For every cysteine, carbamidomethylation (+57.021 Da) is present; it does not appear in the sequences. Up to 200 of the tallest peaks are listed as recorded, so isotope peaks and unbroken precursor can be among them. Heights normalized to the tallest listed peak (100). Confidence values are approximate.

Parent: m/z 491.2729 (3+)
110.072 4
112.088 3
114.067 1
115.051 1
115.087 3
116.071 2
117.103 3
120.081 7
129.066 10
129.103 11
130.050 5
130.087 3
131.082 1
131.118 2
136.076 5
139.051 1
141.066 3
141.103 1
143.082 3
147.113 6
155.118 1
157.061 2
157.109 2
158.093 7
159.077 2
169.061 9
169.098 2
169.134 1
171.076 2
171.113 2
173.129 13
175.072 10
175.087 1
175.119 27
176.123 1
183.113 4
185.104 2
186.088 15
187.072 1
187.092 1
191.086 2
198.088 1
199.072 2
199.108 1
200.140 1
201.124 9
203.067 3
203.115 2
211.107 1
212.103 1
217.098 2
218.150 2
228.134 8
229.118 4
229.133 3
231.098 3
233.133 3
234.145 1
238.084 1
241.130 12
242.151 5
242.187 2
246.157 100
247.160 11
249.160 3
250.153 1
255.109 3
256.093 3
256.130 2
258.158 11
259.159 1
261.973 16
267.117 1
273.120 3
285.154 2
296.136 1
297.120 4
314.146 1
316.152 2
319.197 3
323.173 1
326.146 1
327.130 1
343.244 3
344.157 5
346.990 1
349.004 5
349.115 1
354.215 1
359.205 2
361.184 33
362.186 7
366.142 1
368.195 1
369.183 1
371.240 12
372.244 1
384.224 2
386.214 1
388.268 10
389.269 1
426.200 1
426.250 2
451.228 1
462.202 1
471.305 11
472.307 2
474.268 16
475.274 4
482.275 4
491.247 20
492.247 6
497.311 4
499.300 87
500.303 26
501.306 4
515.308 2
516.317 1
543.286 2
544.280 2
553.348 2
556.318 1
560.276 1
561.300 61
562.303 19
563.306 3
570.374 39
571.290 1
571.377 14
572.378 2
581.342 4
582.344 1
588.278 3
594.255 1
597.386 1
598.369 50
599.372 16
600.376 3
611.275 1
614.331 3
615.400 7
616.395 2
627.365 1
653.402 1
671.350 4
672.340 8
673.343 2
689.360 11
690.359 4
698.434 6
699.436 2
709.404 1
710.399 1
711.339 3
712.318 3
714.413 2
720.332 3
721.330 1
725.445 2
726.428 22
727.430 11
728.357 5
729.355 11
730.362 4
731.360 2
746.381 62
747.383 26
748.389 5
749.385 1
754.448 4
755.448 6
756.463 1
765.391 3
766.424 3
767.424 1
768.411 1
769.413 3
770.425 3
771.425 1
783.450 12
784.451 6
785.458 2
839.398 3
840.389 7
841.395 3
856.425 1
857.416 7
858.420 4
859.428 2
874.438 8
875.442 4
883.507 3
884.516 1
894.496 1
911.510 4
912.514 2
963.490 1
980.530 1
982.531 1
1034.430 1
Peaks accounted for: 175.119 y1 | 246.157 y2 | 361.184 y3 | 474.268 y4 | 561.300 y5 | 689.360 y6 | 746.381 y7 | 874.438 y8 | 258.158 b2 | 371.240 b3 | 499.300 b4 | 250.153 b4++ | 598.369 b5 | 726.428 b6 | 783.450 b7 | 911.510 b8 | 556.318 b10++ | 157.109 y1-H2O | 158.093 y1-NH3 | 229.133 y2-NH3 | 344.157 y3-NH3 | 543.286 y5-H2O | 671.350 y6-H2O | 672.340 y6-NH3 | 729.355 y7-NH3 | 856.425 y8-H2O | 857.416 y8-NH3 | 241.130 b2-NH3 | 354.215 b3-NH3 | 482.275 b4-NH3 | 581.342 b5-NH3 | 709.404 b6-NH3 | 766.424 b7-NH3 | 980.530 b9-H2O | 343.244 a3 | 471.305 a4 | 570.374 a5 | 698.434 a6 | 883.507 a8 | 159.077 int(DA-CO) | 173.129 int(SI-CO) | 183.113 int(SI-H2O) | 186.088 int(QG) | 187.072 int(DA) | 200.140 int(QV-CO) | 201.124 int(SI) | 228.134 int(QV) | 229.118 int(ID) | 242.151 int(LQ) | 255.109 int(GQS-H2O) | 273.120 int(GQS) | 285.154 int(VQG) | 314.146 int(QGQ) | 316.152 int(SID) | 112.088 immonium R-NH3 | 176.123 y1 isotope | 187.092 int(QG) isotope | 247.160 y2 isotope | 259.159 b2 isotope | 362.186 y3 isotope | 372.244 b3 isotope | 472.307 a4 isotope | 475.274 y4 isotope | 500.303 b4 isotope | 501.306 b4 2nd isotope | 562.303 y5 isotope | 563.306 y5 2nd isotope | 571.377 a5 isotope | 572.378 a5 2nd isotope | 582.344 b5-NH3 isotope | 599.372 b5 isotope | 600.376 b5 2nd isotope | 673.343 y6-NH3 isotope | 690.359 y6 isotope | 699.436 a6 isotope | 727.430 b6 isotope | 730.362 y7-NH3 isotope | 731.360 y7-NH3 2nd isotope | 747.383 y7 isotope | 748.389 y7 2nd isotope | 749.385 y7 3rd isotope | 767.424 b7-NH3 isotope | 784.451 b7 isotope | 785.458 b7 2nd isotope | 858.420 y8-NH3 isotope | 859.428 y8-NH3 2nd isotope | 875.442 y8 isotope | 884.516 a8 isotope | 912.514 b8 isotope
Candidates:
1. TRLQVQGQSIDAR	secure
Modified residues: none
Chemical formula: C60H106N22O21
Theoretical neutral mass: 1470.7903 Da
Mass error: +4.5 ppm
Matched intensity: 75%
Source protein: Brain mitochondrial carrier protein 1 (SLC25A14, O95258)
Location: 66-78
Measured neutral mass: 1470.797 Da
Order taken from the database: T1-R2

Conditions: Source organism: Homo sapiens. Conditions of this sample: strain: HEK293T; material: cells; method: Q Exactive, data-dependent MS/MS. Digestion of the proteins employed trypsin. Fragmentation was done with HCD.